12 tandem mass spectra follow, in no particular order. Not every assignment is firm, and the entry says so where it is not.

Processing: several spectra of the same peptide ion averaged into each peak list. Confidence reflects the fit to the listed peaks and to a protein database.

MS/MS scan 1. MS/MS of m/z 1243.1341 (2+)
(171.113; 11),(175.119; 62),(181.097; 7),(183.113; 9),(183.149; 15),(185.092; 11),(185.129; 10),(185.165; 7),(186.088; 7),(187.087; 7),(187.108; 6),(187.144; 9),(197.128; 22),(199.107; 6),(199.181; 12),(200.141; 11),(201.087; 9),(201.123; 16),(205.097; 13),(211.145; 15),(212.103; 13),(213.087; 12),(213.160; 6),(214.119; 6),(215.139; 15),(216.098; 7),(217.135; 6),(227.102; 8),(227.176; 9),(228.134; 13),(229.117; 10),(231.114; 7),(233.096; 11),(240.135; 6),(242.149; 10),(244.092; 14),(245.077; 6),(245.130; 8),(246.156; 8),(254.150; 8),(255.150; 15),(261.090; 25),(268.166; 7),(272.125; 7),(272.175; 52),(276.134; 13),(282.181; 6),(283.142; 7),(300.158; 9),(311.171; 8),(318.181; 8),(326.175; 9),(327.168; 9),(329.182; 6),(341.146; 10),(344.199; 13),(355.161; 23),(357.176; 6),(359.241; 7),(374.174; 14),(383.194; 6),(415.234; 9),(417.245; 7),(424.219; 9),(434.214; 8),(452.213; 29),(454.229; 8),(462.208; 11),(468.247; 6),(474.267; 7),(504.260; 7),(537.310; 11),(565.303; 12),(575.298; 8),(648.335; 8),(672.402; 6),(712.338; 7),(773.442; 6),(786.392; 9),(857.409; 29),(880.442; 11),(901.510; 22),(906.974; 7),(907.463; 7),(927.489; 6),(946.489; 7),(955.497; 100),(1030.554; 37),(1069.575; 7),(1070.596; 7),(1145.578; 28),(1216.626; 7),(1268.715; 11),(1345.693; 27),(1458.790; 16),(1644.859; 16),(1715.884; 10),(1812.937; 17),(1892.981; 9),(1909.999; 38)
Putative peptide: WIF(deam)GAPPAGEITVDEGATAAILER
Certainty: near certain, 99%
Calculated monoisotopic mass: 2484.2537 Da
Protein: Glutamate 5-kinase (proB, P0A7B5)
Annotated peaks: y1 at 175.119, a2 at 272.175, int. GEI at 300.158, int. PAGE at 355.161, int. F(deam)GAP at 374.174, y3 at 417.245, int. PPAGE at 452.213, int. PAGEI at 468.247, int. PPAGEI at 565.303, y6 at 672.402, b9-18 at 880.442, y9 at 901.510, y18^2+ at 906.974, y18^2+ 13C at 907.463, y19-18^2+ at 946.489, y19^2+ at 955.497, y10 at 1030.554, y11 at 1145.578, y13 at 1345.693, y14 at 1458.790, y16 at 1644.859, y17 at 1715.884, y18 at 1812.937, y19-17 at 1892.981, y19 at 1909.999

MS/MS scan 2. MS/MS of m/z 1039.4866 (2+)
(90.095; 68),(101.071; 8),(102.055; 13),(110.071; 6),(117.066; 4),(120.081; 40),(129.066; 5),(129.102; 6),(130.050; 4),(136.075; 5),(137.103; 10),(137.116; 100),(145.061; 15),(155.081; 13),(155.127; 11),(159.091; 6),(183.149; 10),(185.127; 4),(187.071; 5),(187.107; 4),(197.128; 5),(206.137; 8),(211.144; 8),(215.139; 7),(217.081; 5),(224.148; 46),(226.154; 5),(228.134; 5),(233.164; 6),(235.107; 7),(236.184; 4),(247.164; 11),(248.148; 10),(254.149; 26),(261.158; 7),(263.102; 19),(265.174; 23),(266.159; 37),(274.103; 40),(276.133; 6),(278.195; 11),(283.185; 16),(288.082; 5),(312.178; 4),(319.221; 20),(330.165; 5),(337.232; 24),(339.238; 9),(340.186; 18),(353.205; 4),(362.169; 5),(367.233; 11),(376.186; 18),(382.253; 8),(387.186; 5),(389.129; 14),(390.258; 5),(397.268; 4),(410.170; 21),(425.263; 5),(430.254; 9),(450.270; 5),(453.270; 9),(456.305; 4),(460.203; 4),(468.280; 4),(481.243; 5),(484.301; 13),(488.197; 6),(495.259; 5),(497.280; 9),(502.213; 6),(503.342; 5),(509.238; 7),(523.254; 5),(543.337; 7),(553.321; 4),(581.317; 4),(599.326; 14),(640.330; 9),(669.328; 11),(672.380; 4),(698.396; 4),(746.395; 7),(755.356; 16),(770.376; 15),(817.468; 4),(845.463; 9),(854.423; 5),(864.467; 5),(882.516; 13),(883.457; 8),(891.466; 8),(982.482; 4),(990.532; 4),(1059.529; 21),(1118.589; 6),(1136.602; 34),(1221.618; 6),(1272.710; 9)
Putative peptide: SGEIDM(ox)TNNSMPIELFQK(+8)
Certainty: toss-up, 50%
Also possible: SGEIDMTNNSM(ox)PIELFQK(+8) (toss-up, 45%)
The fragments leave the site open.
Protein: Periplasmic oligopeptide-binding protein OppA (oppA, P23843)
Annotated peaks under the best match: Q immonium at 101.071, E immonium at 102.055, a2 at 117.066, F immonium at 120.081, y1-18 at 137.116, b2 at 145.061, y1 at 155.127, y2-18 at 265.174, y2-17 at 266.159, b3 at 274.103, y2 at 283.185, b4 at 387.186, y3 at 430.254, b5 at 502.213, y4 at 543.337, y5 at 672.380, y7 at 882.516

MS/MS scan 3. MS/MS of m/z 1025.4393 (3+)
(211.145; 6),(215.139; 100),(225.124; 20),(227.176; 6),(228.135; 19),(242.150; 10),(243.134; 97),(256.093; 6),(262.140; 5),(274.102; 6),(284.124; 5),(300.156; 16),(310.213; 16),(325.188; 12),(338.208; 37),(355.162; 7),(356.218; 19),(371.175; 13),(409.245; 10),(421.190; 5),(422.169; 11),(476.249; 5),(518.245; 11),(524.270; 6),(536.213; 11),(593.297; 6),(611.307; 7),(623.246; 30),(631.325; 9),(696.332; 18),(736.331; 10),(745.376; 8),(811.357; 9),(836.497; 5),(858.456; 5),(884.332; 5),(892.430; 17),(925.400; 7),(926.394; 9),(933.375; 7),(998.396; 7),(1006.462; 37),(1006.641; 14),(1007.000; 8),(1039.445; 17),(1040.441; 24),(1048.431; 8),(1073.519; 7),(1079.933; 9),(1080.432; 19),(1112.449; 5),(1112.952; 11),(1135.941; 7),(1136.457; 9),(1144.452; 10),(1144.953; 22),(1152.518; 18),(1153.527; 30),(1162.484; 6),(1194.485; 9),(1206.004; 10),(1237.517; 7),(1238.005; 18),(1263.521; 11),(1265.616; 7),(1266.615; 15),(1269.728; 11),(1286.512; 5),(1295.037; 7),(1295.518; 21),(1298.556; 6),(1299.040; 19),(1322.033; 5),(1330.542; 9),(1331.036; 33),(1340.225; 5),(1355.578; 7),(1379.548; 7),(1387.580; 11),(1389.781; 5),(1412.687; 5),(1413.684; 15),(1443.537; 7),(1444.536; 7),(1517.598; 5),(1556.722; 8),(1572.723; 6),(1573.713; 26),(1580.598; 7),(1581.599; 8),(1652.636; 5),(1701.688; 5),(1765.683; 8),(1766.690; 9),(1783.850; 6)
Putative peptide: ELIADSVEY(ox)MVNAHCADAMVC(cam)ISNC(cam)DK
Certainty: very likely, 90%
Calculated monoisotopic mass: 3073.2960 Da
Protein: Dihydroxy-acid dehydratase (ilvD, P05791)
Annotated peaks: a2 at 215.139, b2-18 at 225.124, b2 at 243.134, int. ADS-18 at 256.093, y2 at 262.140, int. ADS at 274.102, int. IAD at 300.156, b3-18 at 338.208, b3 at 356.218, b4-18 at 409.245, y3 at 422.169, b5-18 at 524.270, y4 at 536.213, b6-18 at 611.307, y5 at 623.246, y6 at 736.331, b19^2+ at 1040.441, y11-17 at 1295.518

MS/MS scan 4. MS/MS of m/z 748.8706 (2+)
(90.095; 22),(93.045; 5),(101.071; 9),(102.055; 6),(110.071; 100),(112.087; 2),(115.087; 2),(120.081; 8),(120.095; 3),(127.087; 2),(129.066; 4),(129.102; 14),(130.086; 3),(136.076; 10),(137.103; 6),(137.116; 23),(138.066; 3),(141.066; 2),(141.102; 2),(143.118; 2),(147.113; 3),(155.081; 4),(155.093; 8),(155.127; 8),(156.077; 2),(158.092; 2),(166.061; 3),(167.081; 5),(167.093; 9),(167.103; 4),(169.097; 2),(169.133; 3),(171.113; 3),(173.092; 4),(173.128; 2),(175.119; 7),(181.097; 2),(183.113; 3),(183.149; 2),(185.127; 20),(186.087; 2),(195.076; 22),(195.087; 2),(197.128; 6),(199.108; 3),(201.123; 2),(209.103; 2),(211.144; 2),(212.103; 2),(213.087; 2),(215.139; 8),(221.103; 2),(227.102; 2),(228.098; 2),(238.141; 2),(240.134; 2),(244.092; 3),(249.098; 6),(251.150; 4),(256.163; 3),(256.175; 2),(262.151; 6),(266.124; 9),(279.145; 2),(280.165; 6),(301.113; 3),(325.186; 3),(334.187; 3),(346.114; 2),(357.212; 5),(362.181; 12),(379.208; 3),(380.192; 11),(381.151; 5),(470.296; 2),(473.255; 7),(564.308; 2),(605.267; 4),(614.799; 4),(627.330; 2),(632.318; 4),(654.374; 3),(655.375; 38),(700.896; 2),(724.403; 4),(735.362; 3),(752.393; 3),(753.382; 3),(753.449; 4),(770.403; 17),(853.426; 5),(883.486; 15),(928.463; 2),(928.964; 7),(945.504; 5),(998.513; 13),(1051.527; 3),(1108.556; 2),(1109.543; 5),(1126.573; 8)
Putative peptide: EIHQDLN(deam)GQ(deam)LTAR
Certainty: toss-up, 50%
Also possible: EIHQ(deam)DLN(deam)GQLTAR (long shot, 5%)
The fragments leave the site open.
Annotated peaks under the best match: Q immonium at 101.071, a1 at 102.055, H immonium at 110.071, R-17 immonium at 112.087, y1-17 at 158.092, y1 at 175.119, a2 at 215.139, b3-18 at 362.181, int. IHQ at 379.208, b3 at 380.192, int. HQD at 381.151, b5-18 at 605.267

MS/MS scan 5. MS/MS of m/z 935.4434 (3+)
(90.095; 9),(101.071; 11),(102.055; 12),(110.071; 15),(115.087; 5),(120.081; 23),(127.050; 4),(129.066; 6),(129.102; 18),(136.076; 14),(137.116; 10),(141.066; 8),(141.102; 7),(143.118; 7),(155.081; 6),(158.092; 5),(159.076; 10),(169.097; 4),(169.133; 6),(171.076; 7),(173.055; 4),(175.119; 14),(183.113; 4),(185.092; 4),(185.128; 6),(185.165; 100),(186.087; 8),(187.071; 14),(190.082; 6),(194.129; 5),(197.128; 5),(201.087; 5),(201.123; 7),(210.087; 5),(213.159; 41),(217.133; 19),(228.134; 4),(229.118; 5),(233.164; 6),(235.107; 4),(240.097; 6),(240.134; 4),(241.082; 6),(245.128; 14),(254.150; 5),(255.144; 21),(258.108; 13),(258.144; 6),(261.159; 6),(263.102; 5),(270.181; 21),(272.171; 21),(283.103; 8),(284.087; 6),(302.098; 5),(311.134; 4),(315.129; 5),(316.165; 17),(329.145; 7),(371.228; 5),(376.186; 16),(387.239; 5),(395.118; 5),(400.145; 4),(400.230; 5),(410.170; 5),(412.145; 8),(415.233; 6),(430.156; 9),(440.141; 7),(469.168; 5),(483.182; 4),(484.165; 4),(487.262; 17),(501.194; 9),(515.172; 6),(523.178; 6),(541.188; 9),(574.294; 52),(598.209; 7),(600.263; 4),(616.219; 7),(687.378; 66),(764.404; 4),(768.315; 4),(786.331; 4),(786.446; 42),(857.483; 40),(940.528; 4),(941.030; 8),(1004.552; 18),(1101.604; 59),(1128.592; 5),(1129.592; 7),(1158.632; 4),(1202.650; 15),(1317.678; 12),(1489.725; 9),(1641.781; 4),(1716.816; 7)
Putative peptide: VLGENGQEAVGSM(carb)GDDTPFAVLSSQPR
Certainty: near certain, 99%
Calculated monoisotopic mass: 2803.3083 Da
Protein: Glutamate synthase [NADPH] large chain (gltB, P09831)
Annotated peaks: Q immonium at 101.071, E immonium at 102.055, F immonium at 120.081, y1-17 at 158.092, int. GE-28 at 159.076, int. GD at 173.055, y1 at 175.119, int. LS-18 at 183.113, a2 at 185.165, int. GQ at 186.087, int. GE at 187.071, int. EA at 201.087, int. LS at 201.123, b2 at 213.159, int. PF-28 at 217.133, int. AVG at 228.134, int. QE-18 at 240.097, int. PF at 245.128, y2-17 at 255.144, int. QE at 258.108, b3 at 270.181, y2 at 272.171, int. QEA-18 at 311.134, int. GQE at 315.129, int. PFA at 316.165, int. QEA at 329.145, int. AVLS at 371.228, y3 at 400.230, int. PFAV at 415.233, y4 at 487.262, y5 at 574.294, y6 at 687.378, y7 at 786.446, y8 at 857.483, y9 at 1004.552, y10 at 1101.604, y11 at 1202.650, y12 at 1317.678, y14 at 1489.725

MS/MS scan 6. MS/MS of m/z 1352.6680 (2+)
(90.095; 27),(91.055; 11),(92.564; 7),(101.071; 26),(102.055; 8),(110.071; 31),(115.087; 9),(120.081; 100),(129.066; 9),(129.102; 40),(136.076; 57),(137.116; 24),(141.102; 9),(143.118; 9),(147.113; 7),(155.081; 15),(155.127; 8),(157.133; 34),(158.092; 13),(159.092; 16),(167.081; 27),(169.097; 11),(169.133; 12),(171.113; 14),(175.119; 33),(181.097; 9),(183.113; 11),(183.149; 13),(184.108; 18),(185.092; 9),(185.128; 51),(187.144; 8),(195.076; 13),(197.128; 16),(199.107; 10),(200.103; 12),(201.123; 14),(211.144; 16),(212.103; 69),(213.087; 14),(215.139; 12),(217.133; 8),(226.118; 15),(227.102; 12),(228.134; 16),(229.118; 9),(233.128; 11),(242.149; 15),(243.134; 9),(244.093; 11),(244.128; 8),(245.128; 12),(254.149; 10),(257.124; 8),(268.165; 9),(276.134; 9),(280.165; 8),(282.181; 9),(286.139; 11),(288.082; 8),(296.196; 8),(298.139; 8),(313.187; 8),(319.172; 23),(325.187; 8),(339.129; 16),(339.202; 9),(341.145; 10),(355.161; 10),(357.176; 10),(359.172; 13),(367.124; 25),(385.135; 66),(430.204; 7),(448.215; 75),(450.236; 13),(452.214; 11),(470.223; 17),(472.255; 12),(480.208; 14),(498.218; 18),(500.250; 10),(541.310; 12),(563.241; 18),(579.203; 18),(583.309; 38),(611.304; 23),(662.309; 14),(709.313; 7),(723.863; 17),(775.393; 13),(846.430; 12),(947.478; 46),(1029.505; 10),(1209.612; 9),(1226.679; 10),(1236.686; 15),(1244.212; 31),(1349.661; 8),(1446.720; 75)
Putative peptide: (cm)-AIFPNPNGDLLPGMYVTALVDEGSR
Certainty: very likely, 90%
Calculated monoisotopic mass: 2703.3214 Da
Protein: Multidrug resistance protein MdtE (mdtE, P37636)
Annotated peaks: a1 at 102.055, F immonium at 120.081, Y immonium at 136.076, y1-17 at 158.092, y1 at 175.119, a2 at 215.139, b2 at 243.134, int. LPG at 268.165, int. GDL at 286.139, y3 at 319.172, int. FPN at 359.172, y4-18 at 430.204, y4 at 448.215, int. IFPN at 472.255, y5 at 563.241, y6 at 662.309, y7 at 775.393, y8 at 846.430, y9 at 947.478, y11 at 1209.612

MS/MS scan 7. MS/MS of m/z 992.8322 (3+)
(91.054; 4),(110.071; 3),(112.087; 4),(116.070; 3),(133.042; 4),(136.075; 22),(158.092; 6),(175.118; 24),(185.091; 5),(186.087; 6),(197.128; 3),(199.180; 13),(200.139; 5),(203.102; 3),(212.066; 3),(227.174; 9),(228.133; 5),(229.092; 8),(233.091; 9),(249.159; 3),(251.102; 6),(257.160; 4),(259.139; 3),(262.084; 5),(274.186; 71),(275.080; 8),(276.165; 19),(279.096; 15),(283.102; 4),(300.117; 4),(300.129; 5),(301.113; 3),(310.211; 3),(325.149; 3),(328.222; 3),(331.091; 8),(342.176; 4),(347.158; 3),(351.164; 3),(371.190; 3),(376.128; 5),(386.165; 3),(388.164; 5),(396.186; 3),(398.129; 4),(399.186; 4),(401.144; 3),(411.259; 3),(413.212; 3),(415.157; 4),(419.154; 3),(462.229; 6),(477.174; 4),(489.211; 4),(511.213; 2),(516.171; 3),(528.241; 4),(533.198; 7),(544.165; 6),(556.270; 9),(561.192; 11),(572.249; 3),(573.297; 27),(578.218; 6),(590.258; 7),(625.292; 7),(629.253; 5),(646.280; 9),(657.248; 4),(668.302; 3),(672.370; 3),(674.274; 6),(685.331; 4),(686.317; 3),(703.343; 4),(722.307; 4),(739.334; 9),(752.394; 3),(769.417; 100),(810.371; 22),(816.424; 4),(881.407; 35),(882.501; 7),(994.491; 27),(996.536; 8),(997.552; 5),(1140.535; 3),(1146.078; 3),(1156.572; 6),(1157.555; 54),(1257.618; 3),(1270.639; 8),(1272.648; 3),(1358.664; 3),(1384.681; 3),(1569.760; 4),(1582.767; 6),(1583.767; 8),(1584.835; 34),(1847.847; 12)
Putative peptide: K(+8)AEQWATGLK(+8)YDANNIYLAANYGETR
Certainty: near certain, 99%
Calculated monoisotopic mass: 2975.4748 Da
Protein: Outer membrane porin F (ompF, P02931)
Annotated peaks: R-17 immonium at 112.087, Y immonium at 136.075, y1-17 at 158.092, y1 at 175.118, y2-17 at 259.139, y2 at 276.165, int. ANN at 300.129, int. DAN at 301.113, int. NNI at 342.176, int. ANNI at 413.212, int. DANN at 415.157, y4 at 462.229, y5 at 625.292, y6-17 at 722.307, y6 at 739.334, y7 at 810.371, y8 at 881.407, y9 at 994.491, y10-17 at 1140.535, y10 at 1157.555, y11 at 1270.639, y12 at 1384.681, y14 at 1569.760, y16 at 1847.847

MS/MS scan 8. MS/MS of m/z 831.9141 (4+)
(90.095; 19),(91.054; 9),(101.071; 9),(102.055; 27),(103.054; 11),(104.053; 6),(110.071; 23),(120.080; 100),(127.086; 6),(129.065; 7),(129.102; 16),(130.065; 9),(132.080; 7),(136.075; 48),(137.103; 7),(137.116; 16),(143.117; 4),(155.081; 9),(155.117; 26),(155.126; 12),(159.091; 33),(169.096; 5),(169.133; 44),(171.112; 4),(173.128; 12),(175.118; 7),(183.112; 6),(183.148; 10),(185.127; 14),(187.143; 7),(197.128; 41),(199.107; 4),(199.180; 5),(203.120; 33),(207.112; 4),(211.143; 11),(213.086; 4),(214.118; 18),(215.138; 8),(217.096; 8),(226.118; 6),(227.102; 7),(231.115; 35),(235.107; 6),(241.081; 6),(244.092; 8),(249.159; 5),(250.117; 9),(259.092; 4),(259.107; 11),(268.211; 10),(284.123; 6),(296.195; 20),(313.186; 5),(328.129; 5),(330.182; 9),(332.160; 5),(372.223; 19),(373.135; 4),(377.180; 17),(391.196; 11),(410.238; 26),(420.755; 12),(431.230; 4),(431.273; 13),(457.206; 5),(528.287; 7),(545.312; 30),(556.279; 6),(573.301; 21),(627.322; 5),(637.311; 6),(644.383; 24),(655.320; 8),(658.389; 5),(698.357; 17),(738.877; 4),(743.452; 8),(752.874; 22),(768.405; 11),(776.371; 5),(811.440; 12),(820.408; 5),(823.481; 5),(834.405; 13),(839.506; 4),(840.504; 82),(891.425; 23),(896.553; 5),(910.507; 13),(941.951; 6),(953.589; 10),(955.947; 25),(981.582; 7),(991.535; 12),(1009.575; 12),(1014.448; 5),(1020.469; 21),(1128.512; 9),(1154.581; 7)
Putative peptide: VMVTSHLGR(cit)PTEGEYNEEF(deam)SLLPVVNYLK(deam)
Certainty: long shot, 30%
Also possible: VMVTSHLGRPTEGEYN(deam)EEF(deam)SLLPVVNYLK(deam) (long shot, 15%); VMVTSHLGRPTEGEYNEEF(deam)SLLPVVN(deam)YLK(deam) (long shot, 15%)
The fragments leave the site open.
Annotated peaks under the best match: E immonium at 102.055, M immonium at 104.053, H immonium at 110.071, F immonium at 120.080, Y immonium at 136.075, a2 at 203.120, b2 at 231.115, int. PVV at 296.195, int. VVN at 313.186, b3 at 330.182, int. MVT at 332.160, int. NEE at 373.135, int. VNY at 377.180, int. NYL at 391.196, int. PVVN at 410.238, b4 at 431.230, int. PVVNY at 573.301, a6 at 627.322, b6-18 at 637.311, b6 at 655.320, b7 at 768.405

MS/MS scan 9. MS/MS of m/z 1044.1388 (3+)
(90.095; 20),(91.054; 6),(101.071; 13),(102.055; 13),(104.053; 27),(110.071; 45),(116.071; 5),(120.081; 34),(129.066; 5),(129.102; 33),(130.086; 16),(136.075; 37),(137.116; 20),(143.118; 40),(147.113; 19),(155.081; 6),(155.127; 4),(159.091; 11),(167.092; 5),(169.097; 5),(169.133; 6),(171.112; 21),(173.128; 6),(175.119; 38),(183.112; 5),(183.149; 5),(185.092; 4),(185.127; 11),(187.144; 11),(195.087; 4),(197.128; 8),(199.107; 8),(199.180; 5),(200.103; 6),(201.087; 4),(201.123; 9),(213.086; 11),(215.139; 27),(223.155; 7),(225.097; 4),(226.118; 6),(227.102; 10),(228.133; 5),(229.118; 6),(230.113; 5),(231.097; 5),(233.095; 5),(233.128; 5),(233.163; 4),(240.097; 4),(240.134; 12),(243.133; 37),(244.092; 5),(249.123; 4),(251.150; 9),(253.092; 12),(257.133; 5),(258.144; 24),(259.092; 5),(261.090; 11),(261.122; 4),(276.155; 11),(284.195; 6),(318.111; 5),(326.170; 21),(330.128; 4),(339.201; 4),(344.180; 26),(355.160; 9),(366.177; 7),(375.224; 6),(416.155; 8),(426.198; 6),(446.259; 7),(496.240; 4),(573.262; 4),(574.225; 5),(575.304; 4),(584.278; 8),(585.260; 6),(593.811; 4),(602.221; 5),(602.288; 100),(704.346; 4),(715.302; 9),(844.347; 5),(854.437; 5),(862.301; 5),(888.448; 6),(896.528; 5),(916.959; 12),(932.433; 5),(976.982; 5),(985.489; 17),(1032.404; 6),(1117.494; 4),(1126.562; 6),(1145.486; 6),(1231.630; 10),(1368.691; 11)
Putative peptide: GIMEGEYDHLPEQAFY(carb)M(ox)VGSIEEAVEK
Certainty: very likely, 90%
Calculated monoisotopic mass: 3129.3947 Da
Protein: ATP synthase subunit beta (atpD, P0ABB4)
Annotated peaks: Q immonium at 101.071, E immonium at 102.055, M immonium at 104.053, H immonium at 110.071, F immonium at 120.081, y1-18 at 129.102, y1-17 at 130.086, Y immonium at 136.075, a2 at 143.118, y1 at 147.113, b2 at 171.112, y2-18 at 258.144, y2 at 276.155, int. MEG at 318.111, int. EEA at 330.128, int. PEQ at 355.160, int. DHL at 366.177, y3 at 375.224, int. YDH at 416.155, int. PEQA at 426.198, y4 at 446.259, int. PEQAF at 573.262, y5 at 575.304, y6 at 704.346, b9 at 1032.404, a10 at 1117.494, b10 at 1145.486

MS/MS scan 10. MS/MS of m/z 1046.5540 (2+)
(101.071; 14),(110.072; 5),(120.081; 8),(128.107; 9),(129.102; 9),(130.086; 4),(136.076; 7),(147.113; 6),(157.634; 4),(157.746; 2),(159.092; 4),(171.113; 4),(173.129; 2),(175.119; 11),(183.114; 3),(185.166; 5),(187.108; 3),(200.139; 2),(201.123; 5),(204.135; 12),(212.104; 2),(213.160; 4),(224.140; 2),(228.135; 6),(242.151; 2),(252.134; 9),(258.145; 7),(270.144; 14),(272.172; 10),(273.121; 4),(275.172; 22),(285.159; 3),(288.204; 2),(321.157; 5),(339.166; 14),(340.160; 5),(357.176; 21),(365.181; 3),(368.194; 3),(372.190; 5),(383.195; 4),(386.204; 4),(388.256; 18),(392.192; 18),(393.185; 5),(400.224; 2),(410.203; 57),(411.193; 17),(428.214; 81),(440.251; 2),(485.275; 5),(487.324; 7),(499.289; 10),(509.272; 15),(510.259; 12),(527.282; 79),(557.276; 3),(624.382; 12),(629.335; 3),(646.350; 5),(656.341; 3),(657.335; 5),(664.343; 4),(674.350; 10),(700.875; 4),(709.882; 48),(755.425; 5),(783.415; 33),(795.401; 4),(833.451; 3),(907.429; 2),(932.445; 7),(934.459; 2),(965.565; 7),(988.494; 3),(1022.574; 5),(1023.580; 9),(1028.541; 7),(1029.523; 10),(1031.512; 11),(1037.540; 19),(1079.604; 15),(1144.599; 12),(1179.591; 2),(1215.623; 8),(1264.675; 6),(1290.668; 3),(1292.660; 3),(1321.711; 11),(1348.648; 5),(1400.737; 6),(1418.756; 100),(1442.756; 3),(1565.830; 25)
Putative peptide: (ac)-LNSAVFPGGQGGPLMHVIAGK
Certainty: near certain, 99%
Calculated monoisotopic mass: 2091.0935 Da
Protein: Serine hydroxymethyltransferase (glyA, P0A825)
Annotated peaks: Q immonium at 101.071, H immonium at 110.072, F immonium at 120.081, a1 at 128.107, y1-18 at 129.102, y1-17 at 130.086, y1 at 147.113, int. AV at 171.113, int. VI-28 at 185.166, y2-17 at 187.108, y2 at 204.135, int. PGG at 212.104, int. VI at 213.160, a2 at 242.151, b2-18 at 252.134, y3-17 at 258.145, b2 at 270.144, int. NSA at 273.121, y3 at 275.172, b3-18 at 339.166, int. PGGQ at 340.160, b3 at 357.176, int. NSAV at 372.190, y4 at 388.256, a4 at 400.224, b4-18 at 410.203, b4 at 428.214, y5 at 487.324, a5 at 499.289, b5-18 at 509.272, b5-17 at 510.259, b5 at 527.282, y6 at 624.382, a6 at 646.350, b6-18 at 656.341, b6 at 674.350, y15^2+ at 709.882, y7 at 755.425, y16^2+ at 783.415, y9 at 965.565, y10 at 1022.574, prec-18^2+ at 1037.540, y11 at 1079.604, y13 at 1264.675, y14 at 1321.711, y15 at 1418.756, y16 at 1565.830

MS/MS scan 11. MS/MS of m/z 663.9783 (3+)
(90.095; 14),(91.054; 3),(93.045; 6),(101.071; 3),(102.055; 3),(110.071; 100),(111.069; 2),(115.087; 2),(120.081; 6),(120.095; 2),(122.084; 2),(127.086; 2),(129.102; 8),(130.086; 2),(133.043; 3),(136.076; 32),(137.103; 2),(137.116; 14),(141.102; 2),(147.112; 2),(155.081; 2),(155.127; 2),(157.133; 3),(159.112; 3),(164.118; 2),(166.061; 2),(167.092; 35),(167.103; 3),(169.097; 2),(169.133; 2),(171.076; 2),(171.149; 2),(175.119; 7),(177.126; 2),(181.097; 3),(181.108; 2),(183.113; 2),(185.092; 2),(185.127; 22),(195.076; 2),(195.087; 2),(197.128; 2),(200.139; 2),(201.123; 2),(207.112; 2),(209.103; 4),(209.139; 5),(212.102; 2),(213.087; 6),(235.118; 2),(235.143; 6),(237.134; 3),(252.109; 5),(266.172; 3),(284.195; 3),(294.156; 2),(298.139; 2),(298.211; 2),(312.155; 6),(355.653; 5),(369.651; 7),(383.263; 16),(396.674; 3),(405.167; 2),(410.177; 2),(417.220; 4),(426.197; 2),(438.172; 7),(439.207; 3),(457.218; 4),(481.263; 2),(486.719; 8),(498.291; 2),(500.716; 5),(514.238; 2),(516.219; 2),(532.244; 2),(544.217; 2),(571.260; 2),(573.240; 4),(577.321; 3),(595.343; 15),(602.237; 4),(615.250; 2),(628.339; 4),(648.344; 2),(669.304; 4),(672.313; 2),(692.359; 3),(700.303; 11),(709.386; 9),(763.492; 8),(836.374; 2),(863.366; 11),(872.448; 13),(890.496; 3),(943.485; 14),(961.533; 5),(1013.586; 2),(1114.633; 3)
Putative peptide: YVH(cam)GGEYHAYNPDVVR(cam)
Certainty: likely, 80%
Also possible: (cam)-YVHGGEYHAYNPDVVR(cam) (long shot, 10%)
The fragments leave the site open.
Protein: Glutamate synthase [NADPH] large chain (gltB, P09831)
Annotated peaks under the best match: E immonium at 102.055, H immonium at 110.071, Y immonium at 136.076, a2 at 235.143, int. PDV at 312.155, int. NPDV at 426.197, int. H(cam)GGE at 438.172, b3-18 at 439.207, b3 at 457.218, b8^2+ at 500.716, b4 at 514.238, b5 at 571.260, a6 at 672.313, b6 at 700.303, b7 at 863.366

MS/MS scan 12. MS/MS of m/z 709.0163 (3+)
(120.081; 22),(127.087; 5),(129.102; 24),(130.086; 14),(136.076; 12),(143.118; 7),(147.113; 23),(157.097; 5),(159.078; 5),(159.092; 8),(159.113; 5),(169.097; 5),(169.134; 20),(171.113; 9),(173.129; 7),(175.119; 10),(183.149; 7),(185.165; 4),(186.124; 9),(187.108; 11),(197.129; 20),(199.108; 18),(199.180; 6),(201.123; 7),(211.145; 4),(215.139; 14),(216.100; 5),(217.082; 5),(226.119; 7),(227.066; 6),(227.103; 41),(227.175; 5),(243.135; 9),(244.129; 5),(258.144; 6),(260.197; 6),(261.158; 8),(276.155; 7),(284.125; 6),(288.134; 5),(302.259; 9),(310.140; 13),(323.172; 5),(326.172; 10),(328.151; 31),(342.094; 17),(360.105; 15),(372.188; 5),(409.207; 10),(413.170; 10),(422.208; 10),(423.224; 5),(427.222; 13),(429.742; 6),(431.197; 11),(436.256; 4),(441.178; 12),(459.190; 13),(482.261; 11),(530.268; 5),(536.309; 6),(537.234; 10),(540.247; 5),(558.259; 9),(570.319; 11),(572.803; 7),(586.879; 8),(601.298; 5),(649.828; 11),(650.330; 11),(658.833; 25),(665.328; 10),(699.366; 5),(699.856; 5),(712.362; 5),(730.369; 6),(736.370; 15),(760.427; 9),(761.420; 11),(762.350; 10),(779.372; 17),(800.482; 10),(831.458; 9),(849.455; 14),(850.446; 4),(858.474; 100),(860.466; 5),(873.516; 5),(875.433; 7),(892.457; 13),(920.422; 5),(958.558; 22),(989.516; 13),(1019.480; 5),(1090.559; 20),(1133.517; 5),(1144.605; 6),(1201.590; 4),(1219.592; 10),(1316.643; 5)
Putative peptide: VSGQTQF(no2)NGVNVLAKDGSMK
Certainty: near certain, 99%
Calculated monoisotopic mass: 2124.0270 Da
Annotated peaks: F immonium at 120.081, y1-18 at 129.102, y1-17 at 130.086, y1 at 147.113, a2 at 159.113, b2-18 at 169.097, b2 at 187.108, b3-18 at 226.119, b3 at 244.129, b4 at 372.188, y4 at 422.208, y5 at 537.234, y11-17^2+ at 572.803, b6 at 601.298, y6 at 665.328, y7 at 736.370, y8 at 849.455, y8 13C at 850.446, y11-17 at 1144.605

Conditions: The sample was sourced from Escherichia coli. Fragmentation: HCD.